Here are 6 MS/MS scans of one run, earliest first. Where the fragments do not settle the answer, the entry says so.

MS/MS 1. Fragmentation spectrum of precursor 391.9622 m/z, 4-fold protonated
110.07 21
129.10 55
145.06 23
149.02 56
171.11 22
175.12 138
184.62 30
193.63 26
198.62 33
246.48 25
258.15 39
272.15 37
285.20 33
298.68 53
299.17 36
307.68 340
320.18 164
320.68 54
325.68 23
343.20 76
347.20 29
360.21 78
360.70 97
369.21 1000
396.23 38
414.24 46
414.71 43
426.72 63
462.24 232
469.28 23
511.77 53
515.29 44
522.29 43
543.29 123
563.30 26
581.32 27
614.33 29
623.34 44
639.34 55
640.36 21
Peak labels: 175.12 (y1), 640.36 (y5), 320.68 (y5++), 369.21 (y6++), 246.48 (y6+++), 426.72 (y7++), 462.24 (y8++), 511.77 (y9++), 285.20 (b2), 414.24 (b3), 543.29 (b4), 272.15 (b4++), 414.71 (b7++), 522.29 (y4-NH3), 623.34 (y5-NH3), 360.21 (y6-H2O++), 360.70 (y6-NH3++), 396.23 (b3-H2O), 198.62 (b3-H2O++), 515.29 (a4), 171.11 (int(VA)), 563.30 (int(PTAHR)), 110.07 (H immonium)
Top hit: RKEEVADPTAHRR
Estimated confidence: very high, 99%
Modifications: none | Formula: C64H109N25O21 | Share of listed intensity explained: 68% | Protein's organism: Homo sapiens

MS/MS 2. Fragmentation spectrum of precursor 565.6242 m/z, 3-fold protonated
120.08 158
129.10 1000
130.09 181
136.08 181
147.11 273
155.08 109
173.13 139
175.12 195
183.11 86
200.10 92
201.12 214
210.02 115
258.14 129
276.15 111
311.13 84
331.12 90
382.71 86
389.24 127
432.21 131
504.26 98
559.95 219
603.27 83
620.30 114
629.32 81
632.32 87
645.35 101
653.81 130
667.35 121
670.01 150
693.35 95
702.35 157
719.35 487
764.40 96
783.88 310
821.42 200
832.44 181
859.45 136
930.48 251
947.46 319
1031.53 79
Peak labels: 147.11 (y1), 276.15 (y2), 389.24 (y3), 504.26 (y4), 632.32 (y5), 719.35 (y6), 832.44 (y7), 947.46 (y8), 702.35 (y12++), 783.88 (y13++), 620.30 (b5), 432.21 (b7++), 653.81 (b11++), 129.10 (y1-H2O), 130.09 (y1-NH3), 258.14 (y2-H2O), 629.32 (y11-NH3++), 693.35 (y12-H2O++), 603.27 (b5-NH3), 559.95 (p-NH3+++), 173.13 (int(IS-CO)), 183.11 (int(IS-H2O)), 200.10 (int(QA)), 201.12 (int(IS)), 331.12 (int(SQD)), 136.08 (Y immonium)
Top hit: KYEQAKN[Deamidated]ISQDLEK
Estimated confidence: very high, 99%
Modifications: deamidation on N7 | Formula: C73H119N19O27 | Share of listed intensity explained: 73% | Protein's organism: Homo sapiens

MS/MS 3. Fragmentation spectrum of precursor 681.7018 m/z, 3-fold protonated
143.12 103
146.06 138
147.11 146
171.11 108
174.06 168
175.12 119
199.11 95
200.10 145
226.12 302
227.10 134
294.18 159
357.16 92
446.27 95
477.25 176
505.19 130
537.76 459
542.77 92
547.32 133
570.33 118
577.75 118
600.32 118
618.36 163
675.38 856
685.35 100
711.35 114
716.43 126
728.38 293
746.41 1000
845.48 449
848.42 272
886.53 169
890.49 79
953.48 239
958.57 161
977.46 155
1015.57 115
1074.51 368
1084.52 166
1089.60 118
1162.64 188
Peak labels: 175.12 (y1), 446.27 (y4), 547.32 (y5), 618.36 (y6), 675.38 (y7), 746.41 (y8), 845.48 (y9), 958.57 (y10), 1089.60 (y11), 171.11 (b2), 600.32 (b6), 728.38 (b7), 953.48 (b9), 1084.52 (b10), 711.35 (b7-NH3), 143.12 (a2), 200.10 (int(AGA)), 226.12 (int(QP)), 357.16 (int(PQM))
Top hit: VAMANIQPQMLVAGATSIAR selected as M+1
Estimated confidence: high, 90%
Modifications: none | Formula: C87H152N26O26S2 | Share of listed intensity explained: 58% | Protein's organism: Homo sapiens

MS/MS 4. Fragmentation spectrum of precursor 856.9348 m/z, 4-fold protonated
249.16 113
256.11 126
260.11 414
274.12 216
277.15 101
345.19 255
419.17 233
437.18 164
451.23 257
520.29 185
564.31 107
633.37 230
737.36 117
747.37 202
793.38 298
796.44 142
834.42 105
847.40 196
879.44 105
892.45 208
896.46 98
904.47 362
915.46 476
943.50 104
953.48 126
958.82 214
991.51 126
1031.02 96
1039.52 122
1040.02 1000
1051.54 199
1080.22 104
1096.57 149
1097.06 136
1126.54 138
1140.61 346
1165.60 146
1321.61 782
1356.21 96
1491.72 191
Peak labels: 747.37 (y6), 915.46 (y8), 1140.61 (y10), 991.51 (y18++), 1040.02 (y19++), 1096.57 (y20++), 834.42 (y23+++), 1356.21 (y25++), 904.47 (y25+++), 958.82 (y26+++), 274.12 (b2), 437.18 (b3), 1031.02 (y19-H2O++), 256.11 (b2-H2O), 419.17 (b3-H2O), 249.16 (int(YL-CO)), 277.15 (int(YL)), 633.37 (int(PLATHI))
Top hit: WSYLYPLATHIPNSGSFTFTPKPAPPSYQR selected as M+1
Estimated confidence: high, 90%
Modifications: none | Formula: C163H231N39O43 | Share of listed intensity explained: 50% | Protein's organism: Homo sapiens

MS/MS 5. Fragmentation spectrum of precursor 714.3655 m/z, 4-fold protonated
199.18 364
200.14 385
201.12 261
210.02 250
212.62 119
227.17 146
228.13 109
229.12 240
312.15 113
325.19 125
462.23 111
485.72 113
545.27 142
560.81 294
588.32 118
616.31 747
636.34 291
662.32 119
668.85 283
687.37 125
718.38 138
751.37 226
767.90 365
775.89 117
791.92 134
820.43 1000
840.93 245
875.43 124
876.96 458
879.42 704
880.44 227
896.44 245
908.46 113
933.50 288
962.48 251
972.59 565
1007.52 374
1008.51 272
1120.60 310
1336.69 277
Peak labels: 636.34 (y5), 751.37 (y6), 879.42 (y7), 1007.52 (y8), 1120.60 (y9), 560.81 (y9++), 1336.69 (y11), 668.85 (y11++), 718.38 (y12++), 791.92 (y13++), 820.43 (y14++), 876.96 (y15++), 933.50 (y16++), 228.13 (b2), 200.14 (a2), 199.18 (int(LL-CO)), 201.12 (int(VT)), 227.17 (int(LL)), 229.12 (int(DL)), 462.23 (int(YQAV))
Top hit: QVGN[Deamidated]KTEC[Carbamidomethyl]ALLGFVTDLKQDYQAVR
Estimated confidence: low, 45%
Other contenders: Q[Deamidated]VGNKTEC[Carbamidomethyl]ALLGFVTDLKQDYQAVR, very low, 30%; QVGNKTEC[Carbamidomethyl]ALLGFVTDLKQDYQAVR selected as M+1, very low, 20%
Protein's organism: Homo sapiens

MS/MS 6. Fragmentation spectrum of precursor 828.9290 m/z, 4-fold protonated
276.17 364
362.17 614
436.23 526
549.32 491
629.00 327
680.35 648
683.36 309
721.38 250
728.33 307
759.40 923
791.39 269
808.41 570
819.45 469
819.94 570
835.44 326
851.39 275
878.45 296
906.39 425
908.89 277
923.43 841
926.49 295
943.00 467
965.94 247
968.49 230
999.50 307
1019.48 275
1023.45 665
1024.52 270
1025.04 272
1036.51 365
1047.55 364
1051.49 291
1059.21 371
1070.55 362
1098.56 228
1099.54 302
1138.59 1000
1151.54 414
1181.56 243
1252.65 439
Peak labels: 436.23 (y3), 549.32 (y4), 680.35 (y5), 808.41 (y6), 923.43 (y7), 1036.51 (y8), 1151.54 (y9), 943.00 (b16++), 629.00 (b16+++), 1024.52 (b17++), 683.36 (b17+++), 1138.59 (b19++), 759.40 (b19+++), 1252.65 (b21++), 835.44 (b21+++), 791.39 (y6-NH3), 1019.48 (y8-NH3)
Top hit: HGGPLPYHRRPVLFQEYLDIDQMIFNR selected as M+1
Estimated confidence: high, 90%
Modifications: none | Formula: C152H227N43O39S | Share of listed intensity explained: 51% | Protein's organism: Homo sapiens

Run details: The origin of the sample is Homo sapiens. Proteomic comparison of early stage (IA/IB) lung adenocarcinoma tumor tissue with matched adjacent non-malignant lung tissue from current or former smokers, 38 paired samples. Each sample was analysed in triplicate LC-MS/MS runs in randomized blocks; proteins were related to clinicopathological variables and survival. Recorded for this sample: material: lung tissue; clinical group: lung adenocarcinoma tumor; method: nanoLC-MS/MS, Q Exactive Plus, data-dependent, label-free. Digest: trypsin. Ions fragmented via HCD.